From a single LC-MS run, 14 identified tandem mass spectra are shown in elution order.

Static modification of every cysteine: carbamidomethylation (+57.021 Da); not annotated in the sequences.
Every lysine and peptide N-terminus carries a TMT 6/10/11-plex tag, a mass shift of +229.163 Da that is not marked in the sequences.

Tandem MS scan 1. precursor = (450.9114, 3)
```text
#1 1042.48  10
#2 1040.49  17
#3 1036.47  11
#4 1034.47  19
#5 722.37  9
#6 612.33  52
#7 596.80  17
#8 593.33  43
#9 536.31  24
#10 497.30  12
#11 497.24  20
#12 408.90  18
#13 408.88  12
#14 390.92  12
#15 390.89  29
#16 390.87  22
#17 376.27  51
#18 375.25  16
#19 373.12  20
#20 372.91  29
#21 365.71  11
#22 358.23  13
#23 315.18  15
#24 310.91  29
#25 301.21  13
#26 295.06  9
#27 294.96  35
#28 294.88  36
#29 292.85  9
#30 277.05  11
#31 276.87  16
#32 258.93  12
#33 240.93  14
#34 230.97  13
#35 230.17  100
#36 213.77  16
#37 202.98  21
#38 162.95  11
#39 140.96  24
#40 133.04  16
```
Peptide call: AGRDEGCK
Probability: 0.99
Peak annotations:
```text
#1 1042.48  10 unknown
#2 1040.49  17 unknown
#3 1036.47  11 unknown
#4 1034.47  19 unknown
#5 722.37  9 y(4)
#6 612.33  52 b(4)-NH3
#7 596.80  17 unknown
#8 593.33  43 y(3)
#9 536.31  24 y(2)
#10 497.30  12 b(3)-NH3
#11 497.24  20 unknown
#12 408.90  18 unknown
#13 408.88  12 unknown
#14 390.92  12 unknown
#15 390.89  29 unknown
#16 390.87  22 unknown
#17 376.27  51 y(1)
#18 375.25  16 unknown
#19 373.12  20 unknown
#20 372.91  29 unknown
#21 365.71  11 unknown
#22 358.23  13 b(2)
#23 315.18  15 b(4)^2
#24 310.91  29 unknown
#25 301.21  13 b(1)
#26 295.06  9 unknown
#27 294.96  35 unknown
#28 294.88  36 unknown
#29 292.85  9 unknown
#30 277.05  11 unknown
#31 276.87  16 unknown
#32 258.93  12 unknown
#33 240.93  14 unknown
#34 230.97  13 unknown
#35 230.17  100 cleaved tag
#36 213.77  16 unknown
#37 202.98  21 unknown
#38 162.95  11 unknown
#39 140.96  24 unknown
#40 133.04  16 immonium C(cam)
```

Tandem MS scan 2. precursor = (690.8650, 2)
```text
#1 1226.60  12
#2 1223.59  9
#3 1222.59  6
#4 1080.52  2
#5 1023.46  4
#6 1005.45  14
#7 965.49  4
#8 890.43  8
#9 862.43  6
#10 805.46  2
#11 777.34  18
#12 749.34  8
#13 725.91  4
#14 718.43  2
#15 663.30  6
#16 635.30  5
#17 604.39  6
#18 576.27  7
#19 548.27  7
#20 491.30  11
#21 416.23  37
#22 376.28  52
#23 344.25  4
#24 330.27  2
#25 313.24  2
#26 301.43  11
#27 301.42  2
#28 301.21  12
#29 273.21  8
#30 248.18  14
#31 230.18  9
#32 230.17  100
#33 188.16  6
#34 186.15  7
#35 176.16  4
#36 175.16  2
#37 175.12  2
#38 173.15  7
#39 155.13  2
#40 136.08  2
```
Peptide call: ADCSNIDK
Probability: 0.99
Peak annotations:
```text
#1 1226.60  12 unknown
#2 1223.59  9 unknown
#3 1222.59  6 unknown
#4 1080.52  2 y(7)
#5 1023.46  4 unknown
#6 1005.45  14 b(7)
#7 965.49  4 y(6)
#8 890.43  8 b(6)
#9 862.43  6 a(6)
#10 805.46  2 y(5)
#11 777.34  18 b(5)
#12 749.34  8 a(5)
#13 725.91  4 unknown
#14 718.43  2 y(4)
#15 663.30  6 b(4)
#16 635.30  5 a(4)
#17 604.39  6 y(3)
#18 576.27  7 b(3)
#19 548.27  7 a(3)
#20 491.30  11 y(2)
#21 416.23  37 b(2)
#22 376.28  52 y(1)
#23 344.25  4 unknown
#24 330.27  2 unknown
#25 313.24  2 unknown
#26 301.43  11 unknown
#27 301.42  2 unknown
#28 301.21  12 b(1)
#29 273.21  8 a(1)
#30 248.18  14 unknown
#31 230.18  9 unknown
#32 230.17  100 cleaved tag
#33 188.16  6 unknown
#34 186.15  7 unknown
#35 176.16  4 unknown
#36 175.16  2 unknown
#37 175.12  2 unknown
#38 173.15  7 unknown
#39 155.13  2 unknown
#40 136.08  2 unknown
```

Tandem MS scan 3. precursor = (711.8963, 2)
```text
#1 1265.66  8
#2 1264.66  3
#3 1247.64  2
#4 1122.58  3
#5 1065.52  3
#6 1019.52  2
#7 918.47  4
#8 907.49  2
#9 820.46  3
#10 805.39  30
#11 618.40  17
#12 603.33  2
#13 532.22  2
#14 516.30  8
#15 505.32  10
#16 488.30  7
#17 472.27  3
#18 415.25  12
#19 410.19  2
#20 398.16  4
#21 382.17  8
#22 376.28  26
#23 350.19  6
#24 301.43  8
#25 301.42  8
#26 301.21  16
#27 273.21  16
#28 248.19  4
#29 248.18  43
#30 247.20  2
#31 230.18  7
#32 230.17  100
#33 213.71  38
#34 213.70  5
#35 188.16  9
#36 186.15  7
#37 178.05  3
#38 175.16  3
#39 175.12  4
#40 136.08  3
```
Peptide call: ANTSSDLEK
Probability: 0.99
Peak annotations:
```text
#1 1265.66  8 unknown
#2 1264.66  3 unknown
#3 1247.64  2 unknown
#4 1122.58  3 y(8)
#5 1065.52  3 unknown
#6 1019.52  2 unknown
#7 918.47  4 b(7)
#8 907.49  2 y(6)
#9 820.46  3 y(5)
#10 805.39  30 b(6)
#11 618.40  17 y(3)
#12 603.33  2 b(4)
#13 532.22  2 unknown
#14 516.30  8 b(3)
#15 505.32  10 y(2)
#16 488.30  7 a(3)
#17 472.27  3 unknown
#18 415.25  12 b(2)
#19 410.19  2 unknown
#20 398.16  4 unknown
#21 382.17  8 unknown
#22 376.28  26 y(1)
#23 350.19  6 unknown
#24 301.43  8 unknown
#25 301.42  8 unknown
#26 301.21  16 b(1)
#27 273.21  16 a(1)
#28 248.19  4 unknown
#29 248.18  43 unknown
#30 247.20  2 unknown
#31 230.18  7 unknown
#32 230.17  100 cleaved tag
#33 213.71  38 unknown
#34 213.70  5 unknown
#35 188.16  9 unknown
#36 186.15  7 unknown
#37 178.05  3 unknown
#38 175.16  3 unknown
#39 175.12  4 unknown
#40 136.08  3 unknown
```

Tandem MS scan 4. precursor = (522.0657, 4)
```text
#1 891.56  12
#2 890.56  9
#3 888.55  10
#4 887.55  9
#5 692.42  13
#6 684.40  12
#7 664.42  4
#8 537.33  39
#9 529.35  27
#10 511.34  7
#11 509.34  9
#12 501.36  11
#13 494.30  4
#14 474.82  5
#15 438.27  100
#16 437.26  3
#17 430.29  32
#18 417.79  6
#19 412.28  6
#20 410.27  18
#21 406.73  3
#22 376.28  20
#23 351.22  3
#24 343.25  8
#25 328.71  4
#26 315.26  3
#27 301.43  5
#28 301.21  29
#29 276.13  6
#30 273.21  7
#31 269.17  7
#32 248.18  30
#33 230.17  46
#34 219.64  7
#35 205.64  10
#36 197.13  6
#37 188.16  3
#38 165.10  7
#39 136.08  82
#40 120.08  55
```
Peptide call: AHVFQIDPNTKK
Probability: 0.99
Peak annotations:
```text
#1 891.56  12 unknown
#2 890.56  9 unknown
#3 888.55  10 unknown
#4 887.55  9 unknown
#5 692.42  13 y(8)-H2O^2
#6 684.40  12 b(4)
#7 664.42  4 unknown
#8 537.33  39 b(3)
#9 529.35  27 unknown
#10 511.34  7 unknown
#11 509.34  9 a(3)
#12 501.36  11 unknown
#13 494.30  4 unknown
#14 474.82  5 y(4)^2
#15 438.27  100 b(2)
#16 437.26  3 unknown
#17 430.29  32 unknown
#18 417.79  6 y(3)^2
#19 412.28  6 unknown
#20 410.27  18 a(2)
#21 406.73  3 b(5)^2
#22 376.28  20 y(1)
#23 351.22  3 unknown
#24 343.25  8 unknown
#25 328.71  4 unknown
#26 315.26  3 unknown
#27 301.43  5 unknown
#28 301.21  29 b(1)
#29 276.13  6 int FQ
#30 273.21  7 a(1)
#31 269.17  7 b(3)^2
#32 248.18  30 unknown
#33 230.17  46 cleaved tag
#34 219.64  7 b(2)^2
#35 205.64  10 unknown
#36 197.13  6 unknown
#37 188.16  3 unknown
#38 165.10  7 unknown
#39 136.08  82 unknown
#40 120.08  55 immonium F
```

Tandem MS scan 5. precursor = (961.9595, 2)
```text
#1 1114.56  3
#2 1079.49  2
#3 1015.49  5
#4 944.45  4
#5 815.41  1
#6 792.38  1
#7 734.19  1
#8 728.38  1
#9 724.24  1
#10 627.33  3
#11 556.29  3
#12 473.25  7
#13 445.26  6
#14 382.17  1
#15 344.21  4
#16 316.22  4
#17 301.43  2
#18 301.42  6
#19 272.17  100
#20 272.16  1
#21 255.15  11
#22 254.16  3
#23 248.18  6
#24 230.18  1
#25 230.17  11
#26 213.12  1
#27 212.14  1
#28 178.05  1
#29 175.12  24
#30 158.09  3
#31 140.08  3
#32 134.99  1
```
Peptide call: NEM[Oxidation]ATSEAVMGLGDPR
Probability: 0.90
Peak annotations:
```text
#1 1114.56  3 b(9)-CH4SO
#2 1079.49  2 b(8)
#3 1015.49  5 b(8)-CH4SO
#4 944.45  4 b(7)-CH4SO
#5 815.41  1 b(6)-CH4SO
#6 792.38  1 b(5)
#7 734.19  1 unknown
#8 728.38  1 b(5)-CH4SO
#9 724.24  1 unknown
#10 627.33  3 b(4)-CH4SO
#11 556.29  3 b(3)-CH4SO
#12 473.25  7 b(2)
#13 445.26  6 a(2)
#14 382.17  1 unknown
#15 344.21  4 b(1)
#16 316.22  4 a(1)
#17 301.43  2 unknown
#18 301.42  6 unknown
#19 272.17  100 y(2)
#20 272.16  1 unknown
#21 255.15  11 y(2)-NH3
#22 254.16  3 y(2)-H2O
#23 248.18  6 unknown
#24 230.18  1 unknown
#25 230.17  11 cleaved tag
#26 213.12  1 unknown
#27 212.14  1 unknown
#28 178.05  1 unknown
#29 175.12  24 y(1)
#30 158.09  3 y(1)-NH3
#31 140.08  3 unknown
#32 134.99  1 unknown
```

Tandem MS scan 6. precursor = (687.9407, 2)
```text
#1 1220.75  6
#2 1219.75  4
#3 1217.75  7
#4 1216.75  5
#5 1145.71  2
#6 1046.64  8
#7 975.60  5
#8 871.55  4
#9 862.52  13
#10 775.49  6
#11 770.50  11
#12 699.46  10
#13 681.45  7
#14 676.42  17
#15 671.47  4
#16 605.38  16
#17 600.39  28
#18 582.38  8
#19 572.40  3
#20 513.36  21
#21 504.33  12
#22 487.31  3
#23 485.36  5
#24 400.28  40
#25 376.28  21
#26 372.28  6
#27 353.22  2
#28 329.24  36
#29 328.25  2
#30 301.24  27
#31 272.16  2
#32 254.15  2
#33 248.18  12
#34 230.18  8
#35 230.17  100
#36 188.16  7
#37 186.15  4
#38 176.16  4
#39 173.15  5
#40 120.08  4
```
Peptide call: VALSVATQK
Probability: 0.99
Peak annotations:
```text
#1 1220.75  6 unknown
#2 1219.75  4 unknown
#3 1217.75  7 unknown
#4 1216.75  5 unknown
#5 1145.71  2 unknown
#6 1046.64  8 y(8)
#7 975.60  5 y(7)
#8 871.55  4 b(7)
#9 862.52  13 y(6)
#10 775.49  6 y(5)
#11 770.50  11 b(6)
#12 699.46  10 b(5)
#13 681.45  7 b(5)-H2O
#14 676.42  17 y(4)
#15 671.47  4 a(5)
#16 605.38  16 y(3)
#17 600.39  28 b(4)
#18 582.38  8 b(4)-H2O
#19 572.40  3 a(4)
#20 513.36  21 b(3)
#21 504.33  12 y(2)
#22 487.31  3 y(2)-NH3
#23 485.36  5 a(3)
#24 400.28  40 b(2)
#25 376.28  21 y(1)
#26 372.28  6 a(2)
#27 353.22  2 unknown
#28 329.24  36 b(1)
#29 328.25  2 unknown
#30 301.24  27 a(1)
#31 272.16  2 int ALS
#32 254.15  2 int ALS-H2O
#33 248.18  12 unknown
#34 230.18  8 unknown
#35 230.17  100 cleaved tag
#36 188.16  7 unknown
#37 186.15  4 unknown
#38 176.16  4 unknown
#39 173.15  5 unknown
#40 120.08  4 unknown
```

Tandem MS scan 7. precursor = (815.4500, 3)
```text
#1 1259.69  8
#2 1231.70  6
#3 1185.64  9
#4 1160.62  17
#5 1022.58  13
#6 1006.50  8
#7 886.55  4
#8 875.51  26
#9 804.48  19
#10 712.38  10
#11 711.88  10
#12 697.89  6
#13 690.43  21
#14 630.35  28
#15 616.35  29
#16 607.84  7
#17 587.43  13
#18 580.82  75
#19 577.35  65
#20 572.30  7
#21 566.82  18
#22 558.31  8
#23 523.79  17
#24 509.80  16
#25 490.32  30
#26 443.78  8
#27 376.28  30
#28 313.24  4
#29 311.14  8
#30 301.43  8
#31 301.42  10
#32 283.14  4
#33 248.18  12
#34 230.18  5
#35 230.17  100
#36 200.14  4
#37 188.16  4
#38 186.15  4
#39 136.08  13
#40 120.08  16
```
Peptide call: KNGQCNVYFANLSNK
Probability: 0.99
Peak annotations:
```text
#1 1259.69  8 b(7)
#2 1231.70  6 a(7)
#3 1185.64  9 y(8)
#4 1160.62  17 b(6)
#5 1022.58  13 y(7)
#6 1006.50  8 unknown
#7 886.55  4 b(4)
#8 875.51  26 y(6)
#9 804.48  19 y(5)
#10 712.38  10 b(8)^2 13C
#11 711.88  10 b(8)^2
#12 697.89  6 unknown
#13 690.43  21 y(4)
#14 630.35  28 b(7)^2
#15 616.35  29 unknown
#16 607.84  7 unknown
#17 587.43  13 b(1)
#18 580.82  75 b(6)^2
#19 577.35  65 y(3)
#20 572.30  7 b(6)-NH3^2
#21 566.82  18 unknown
#22 558.31  8 unknown
#23 523.79  17 b(5)^2
#24 509.80  16 unknown
#25 490.32  30 y(2)
#26 443.78  8 b(4)^2
#27 376.28  30 y(1)
#28 313.24  4 unknown
#29 311.14  8 int YF
#30 301.43  8 unknown
#31 301.42  10 unknown
#32 283.14  4 int YF-CO
#33 248.18  12 unknown
#34 230.18  5 unknown
#35 230.17  100 cleaved tag
#36 200.14  4 unknown
#37 188.16  4 unknown
#38 186.15  4 unknown
#39 136.08  13 immonium Y
#40 120.08  16 immonium F
```

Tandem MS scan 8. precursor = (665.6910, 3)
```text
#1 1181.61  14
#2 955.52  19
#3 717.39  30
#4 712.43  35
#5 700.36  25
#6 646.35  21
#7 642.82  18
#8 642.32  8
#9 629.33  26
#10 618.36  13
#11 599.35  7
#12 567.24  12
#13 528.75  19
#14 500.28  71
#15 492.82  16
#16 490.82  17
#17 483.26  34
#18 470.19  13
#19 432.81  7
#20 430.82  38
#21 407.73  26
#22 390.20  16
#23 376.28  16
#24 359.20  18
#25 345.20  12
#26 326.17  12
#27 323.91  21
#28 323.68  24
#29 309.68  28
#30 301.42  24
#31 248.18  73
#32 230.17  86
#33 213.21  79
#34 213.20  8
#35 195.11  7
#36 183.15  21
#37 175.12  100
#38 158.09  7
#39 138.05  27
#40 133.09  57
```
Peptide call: RMEAPPEGADLVPLDR
Probability: 0.99
Peak annotations:
```text
#1 1181.61  14 y(11)
#2 955.52  19 y(9)
#3 717.39  30 b(4)
#4 712.43  35 y(6)
#5 700.36  25 b(4)-NH3
#6 646.35  21 b(3)
#7 642.82  18 unknown
#8 642.32  8 b(10)^2
#9 629.33  26 b(3)-NH3
#10 618.36  13 a(3)
#11 599.35  7 y(5)
#12 567.24  12 int PPEGAD
#13 528.75  19 unknown
#14 500.28  71 y(4)
#15 492.82  16 unknown
#16 490.82  17 unknown
#17 483.26  34 y(4)-NH3
#18 470.19  13 int PEGAD
#19 432.81  7 unknown
#20 430.82  38 unknown
#21 407.73  26 b(5)^2
#22 390.20  16 unknown
#23 376.28  16 unknown
#24 359.20  18 b(4)^2
#25 345.20  12 unknown
#26 326.17  12 int PLD
#27 323.91  21 unknown
#28 323.68  24 b(3)^2
#29 309.68  28 unknown
#30 301.42  24 unknown
#31 248.18  73 unknown
#32 230.17  86 cleaved tag
#33 213.21  79 unknown
#34 213.20  8 unknown
#35 195.11  7 int PP
#36 183.15  21 unknown
#37 175.12  100 y(1)
#38 158.09  7 y(1)-NH3
#39 138.05  27 unknown
#40 133.09  57 unknown
```

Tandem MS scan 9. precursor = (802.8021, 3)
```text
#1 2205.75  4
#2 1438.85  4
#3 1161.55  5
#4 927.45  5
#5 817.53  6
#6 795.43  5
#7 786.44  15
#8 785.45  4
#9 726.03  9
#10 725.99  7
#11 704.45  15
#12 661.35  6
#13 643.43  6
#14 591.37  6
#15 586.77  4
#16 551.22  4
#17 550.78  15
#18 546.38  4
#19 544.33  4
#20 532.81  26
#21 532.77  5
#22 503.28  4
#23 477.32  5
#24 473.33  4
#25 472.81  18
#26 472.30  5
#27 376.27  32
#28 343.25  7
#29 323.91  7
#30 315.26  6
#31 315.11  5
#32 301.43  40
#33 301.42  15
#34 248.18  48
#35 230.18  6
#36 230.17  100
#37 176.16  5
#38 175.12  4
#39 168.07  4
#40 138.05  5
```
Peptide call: LCTGHEYAAKIINTK
Probability: 0.99
Peak annotations:
```text
#1 2205.75  4 unknown
#2 1438.85  4 unknown
#3 1161.55  5 b(8)
#4 927.45  5 b(6)
#5 817.53  6 y(5)
#6 795.43  5 b(10)^2
#7 786.44  15 unknown
#8 785.45  4 unknown
#9 726.03  9 unknown
#10 725.99  7 unknown
#11 704.45  15 y(4)
#12 661.35  6 b(4)
#13 643.43  6 unknown
#14 591.37  6 y(3)
#15 586.77  4 unknown
#16 551.22  4 unknown
#17 550.78  15 unknown
#18 546.38  4 unknown
#19 544.33  4 unknown
#20 532.81  26 unknown
#21 532.77  5 unknown
#22 503.28  4 b(2)
#23 477.32  5 y(2)
#24 473.33  4 unknown
#25 472.81  18 unknown
#26 472.30  5 unknown
#27 376.27  32 y(1)
#28 343.25  7 b(1)
#29 323.91  7 unknown
#30 315.26  6 a(1)
#31 315.11  5 unknown
#32 301.43  40 unknown
#33 301.42  15 unknown
#34 248.18  48 unknown
#35 230.18  6 unknown
#36 230.17  100 cleaved tag
#37 176.16  5 unknown
#38 175.12  4 unknown
#39 168.07  4 unknown
#40 138.05  5 unknown
```

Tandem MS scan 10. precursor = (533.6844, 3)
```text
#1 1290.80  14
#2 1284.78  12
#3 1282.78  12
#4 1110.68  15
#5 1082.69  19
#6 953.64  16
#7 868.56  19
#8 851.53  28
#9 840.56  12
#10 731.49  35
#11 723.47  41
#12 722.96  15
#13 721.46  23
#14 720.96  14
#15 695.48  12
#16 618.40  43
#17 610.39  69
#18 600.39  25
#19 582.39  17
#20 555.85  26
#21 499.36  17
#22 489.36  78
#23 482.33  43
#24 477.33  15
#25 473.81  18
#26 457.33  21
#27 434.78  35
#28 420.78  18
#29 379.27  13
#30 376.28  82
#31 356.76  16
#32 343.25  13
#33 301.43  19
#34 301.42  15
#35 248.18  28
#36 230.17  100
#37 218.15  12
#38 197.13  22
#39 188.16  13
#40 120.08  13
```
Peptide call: LRQLQLELK
Probability: 0.99
Peak annotations:
```text
#1 1290.80  14 unknown
#2 1284.78  12 unknown
#3 1282.78  12 unknown
#4 1110.68  15 b(7)
#5 1082.69  19 y(7)-H2O
#6 953.64  16 unknown
#7 868.56  19 b(5)
#8 851.53  28 b(5)-NH3
#9 840.56  12 a(5)
#10 731.49  35 y(4)
#11 723.47  41 b(4)-NH3
#12 722.96  15 unknown
#13 721.46  23 unknown
#14 720.96  14 unknown
#15 695.48  12 unknown
#16 618.40  43 y(3)
#17 610.39  69 b(3)-NH3
#18 600.39  25 y(3)-H2O
#19 582.39  17 unknown
#20 555.85  26 b(7)^2
#21 499.36  17 b(2)
#22 489.36  78 y(2)
#23 482.33  43 b(2)-NH3
#24 477.33  15 unknown
#25 473.81  18 unknown
#26 457.33  21 unknown
#27 434.78  35 b(5)^2
#28 420.78  18 unknown
#29 379.27  13 unknown
#30 376.28  82 y(1)
#31 356.76  16 unknown
#32 343.25  13 b(1)
#33 301.43  19 unknown
#34 301.42  15 unknown
#35 248.18  28 unknown
#36 230.17  100 cleaved tag
#37 218.15  12 unknown
#38 197.13  22 unknown
#39 188.16  13 unknown
#40 120.08  13 unknown
```

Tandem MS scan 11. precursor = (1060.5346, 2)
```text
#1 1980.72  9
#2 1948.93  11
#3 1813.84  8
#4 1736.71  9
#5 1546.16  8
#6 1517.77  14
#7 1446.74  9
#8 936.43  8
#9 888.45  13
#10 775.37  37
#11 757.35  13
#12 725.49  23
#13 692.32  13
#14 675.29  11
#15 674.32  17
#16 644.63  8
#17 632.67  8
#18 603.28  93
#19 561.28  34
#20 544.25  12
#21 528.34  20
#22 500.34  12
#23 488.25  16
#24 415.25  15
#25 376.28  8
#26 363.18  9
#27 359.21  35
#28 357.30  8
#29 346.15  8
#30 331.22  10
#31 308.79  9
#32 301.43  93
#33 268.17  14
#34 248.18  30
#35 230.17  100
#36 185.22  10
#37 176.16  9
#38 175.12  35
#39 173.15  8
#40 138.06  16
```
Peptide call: EEDATLSSPAVVMPTMGR
Probability: 0.99
Peak annotations:
```text
#1 1980.72  9 unknown
#2 1948.93  11 unknown
#3 1813.84  8 unknown
#4 1736.71  9 unknown
#5 1546.16  8 unknown
#6 1517.77  14 y(15)
#7 1446.74  9 y(14)
#8 936.43  8 unknown
#9 888.45  13 b(6)
#10 775.37  37 b(5)
#11 757.35  13 b(5)-H2O
#12 725.49  23 unknown
#13 692.32  13 y(6)
#14 675.29  11 y(6)-NH3
#15 674.32  17 b(4)
#16 644.63  8 unknown
#17 632.67  8 unknown
#18 603.28  93 b(3)
#19 561.28  34 y(5)
#20 544.25  12 y(5)-NH3
#21 528.34  20 unknown
#22 500.34  12 unknown
#23 488.25  16 b(2)
#24 415.25  15 unknown
#25 376.28  8 unknown
#26 363.18  9 y(3)
#27 359.21  35 b(1)
#28 357.30  8 unknown
#29 346.15  8 y(3)-NH3
#30 331.22  10 a(1)
#31 308.79  9 unknown
#32 301.43  93 unknown
#33 268.17  14 int PAV
#34 248.18  30 unknown
#35 230.17  100 cleaved tag
#36 185.22  10 unknown
#37 176.16  9 unknown
#38 175.12  35 y(1)
#39 173.15  8 unknown
#40 138.06  16 unknown
```

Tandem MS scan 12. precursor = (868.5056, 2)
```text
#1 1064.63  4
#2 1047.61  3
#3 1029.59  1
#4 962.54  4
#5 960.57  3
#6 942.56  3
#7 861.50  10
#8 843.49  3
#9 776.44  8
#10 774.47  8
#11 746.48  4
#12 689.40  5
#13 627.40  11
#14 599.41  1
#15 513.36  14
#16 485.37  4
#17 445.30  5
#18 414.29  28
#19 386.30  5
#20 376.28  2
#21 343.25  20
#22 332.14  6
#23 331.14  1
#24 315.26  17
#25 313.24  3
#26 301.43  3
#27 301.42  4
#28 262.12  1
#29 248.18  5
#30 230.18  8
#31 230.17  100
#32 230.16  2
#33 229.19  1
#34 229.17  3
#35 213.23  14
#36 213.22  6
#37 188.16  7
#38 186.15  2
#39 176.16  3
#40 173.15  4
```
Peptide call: LAVNFSVSKPSE
Probability: 0.99
Peak annotations:
```text
#1 1064.63  4 unknown
#2 1047.61  3 b(8)
#3 1029.59  1 b(8)-H2O
#4 962.54  4 y(7)
#5 960.57  3 b(7)
#6 942.56  3 b(7)-H2O
#7 861.50  10 b(6)
#8 843.49  3 b(6)-H2O
#9 776.44  8 y(5)
#10 774.47  8 b(5)
#11 746.48  4 a(5)
#12 689.40  5 y(4)
#13 627.40  11 b(4)
#14 599.41  1 a(4)
#15 513.36  14 b(3)
#16 485.37  4 a(3)
#17 445.30  5 int SK
#18 414.29  28 b(2)
#19 386.30  5 a(2)
#20 376.28  2 unknown
#21 343.25  20 b(1)
#22 332.14  6 y(3)
#23 331.14  1 unknown
#24 315.26  17 a(1)
#25 313.24  3 unknown
#26 301.43  3 unknown
#27 301.42  4 unknown
#28 262.12  1 int NF
#29 248.18  5 unknown
#30 230.18  8 unknown
#31 230.17  100 cleaved tag
#32 230.16  2 unknown
#33 229.19  1 unknown
#34 229.17  3 unknown
#35 213.23  14 unknown
#36 213.22  6 unknown
#37 188.16  7 unknown
#38 186.15  2 unknown
#39 176.16  3 unknown
#40 173.15  4 unknown
```

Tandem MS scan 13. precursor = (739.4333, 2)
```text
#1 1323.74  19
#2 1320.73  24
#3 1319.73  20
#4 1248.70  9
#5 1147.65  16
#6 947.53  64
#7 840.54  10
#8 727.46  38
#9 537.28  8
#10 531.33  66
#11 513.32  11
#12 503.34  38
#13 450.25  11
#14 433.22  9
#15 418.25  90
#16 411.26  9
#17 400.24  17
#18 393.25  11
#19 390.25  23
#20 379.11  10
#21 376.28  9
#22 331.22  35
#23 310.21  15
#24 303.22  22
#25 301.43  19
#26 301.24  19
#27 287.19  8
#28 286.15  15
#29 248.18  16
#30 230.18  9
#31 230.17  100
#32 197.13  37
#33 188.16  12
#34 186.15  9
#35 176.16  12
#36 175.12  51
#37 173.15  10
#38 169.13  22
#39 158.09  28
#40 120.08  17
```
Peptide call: TSIPVLTSFGAR
Probability: 0.99
Peak annotations:
```text
#1 1323.74  19 unknown
#2 1320.73  24 unknown
#3 1319.73  20 unknown
#4 1248.70  9 unknown
#5 1147.65  16 y(11)
#6 947.53  64 y(9)
#7 840.54  10 b(6)
#8 727.46  38 b(5)
#9 537.28  8 y(5)
#10 531.33  66 b(3)
#11 513.32  11 b(3)-H2O
#12 503.34  38 a(3)
#13 450.25  11 y(4)
#14 433.22  9 y(4)-NH3
#15 418.25  90 b(2)
#16 411.26  9 int PVLT
#17 400.24  17 b(2)-H2O
#18 393.25  11 unknown
#19 390.25  23 a(2)
#20 379.11  10 unknown
#21 376.28  9 unknown
#22 331.22  35 b(1)
#23 310.21  15 int IPV
#24 303.22  22 a(1)
#25 301.43  19 unknown
#26 301.24  19 unknown
#27 287.19  8 unknown
#28 286.15  15 y(3)-NH3
#29 248.18  16 unknown
#30 230.18  9 unknown
#31 230.17  100 cleaved tag
#32 197.13  37 int PV
#33 188.16  12 unknown
#34 186.15  9 unknown
#35 176.16  12 unknown
#36 175.12  51 y(1)
#37 173.15  10 unknown
#38 169.13  22 int PV-CO
#39 158.09  28 y(1)-NH3
#40 120.08  17 immonium F
```

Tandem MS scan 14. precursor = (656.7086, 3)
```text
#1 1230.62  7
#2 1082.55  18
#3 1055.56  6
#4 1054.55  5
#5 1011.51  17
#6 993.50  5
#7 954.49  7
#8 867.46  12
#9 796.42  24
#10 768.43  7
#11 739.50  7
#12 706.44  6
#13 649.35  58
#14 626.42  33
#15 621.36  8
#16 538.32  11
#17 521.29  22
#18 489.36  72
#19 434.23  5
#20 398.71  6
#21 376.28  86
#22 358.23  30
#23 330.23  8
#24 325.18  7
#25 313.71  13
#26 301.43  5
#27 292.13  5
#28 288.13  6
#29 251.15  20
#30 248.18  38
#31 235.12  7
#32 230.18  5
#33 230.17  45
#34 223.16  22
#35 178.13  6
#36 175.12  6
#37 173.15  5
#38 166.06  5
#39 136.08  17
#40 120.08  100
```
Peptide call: QYQFASGAFLHIK
Probability: 0.99
Peak annotations:
```text
#1 1230.62  7 unknown
#2 1082.55  18 b(8)
#3 1055.56  6 a(8) 13C
#4 1054.55  5 a(8)
#5 1011.51  17 b(7)
#6 993.50  5 b(7)-H2O
#7 954.49  7 b(6)
#8 867.46  12 b(5)
#9 796.42  24 b(4)
#10 768.43  7 a(4)
#11 739.50  7 y(4)
#12 706.44  6 unknown
#13 649.35  58 b(3)
#14 626.42  33 y(3)
#15 621.36  8 a(3)
#16 538.32  11 unknown
#17 521.29  22 b(2)
#18 489.36  72 y(2)
#19 434.23  5 unknown
#20 398.71  6 unknown
#21 376.28  86 y(1)
#22 358.23  30 b(1)
#23 330.23  8 a(1)
#24 325.18  7 unknown
#25 313.71  13 y(3)^2
#26 301.43  5 unknown
#27 292.13  5 int YQ
#28 288.13  6 unknown
#29 251.15  20 int LH
#30 248.18  38 unknown
#31 235.12  7 unknown
#32 230.18  5 unknown
#33 230.17  45 cleaved tag
#34 223.16  22 int LH-CO
#35 178.13  6 unknown
#36 175.12  6 unknown
#37 173.15  5 unknown
#38 166.06  5 unknown
#39 136.08  17 immonium Y
#40 120.08  100 immonium F
```

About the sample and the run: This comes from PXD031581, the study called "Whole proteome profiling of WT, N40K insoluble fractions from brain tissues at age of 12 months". The analysed material came from Mus musculus. Digestion: trypsin. Acquisition details: instrument Q Exactive HF, fragmentation HCD.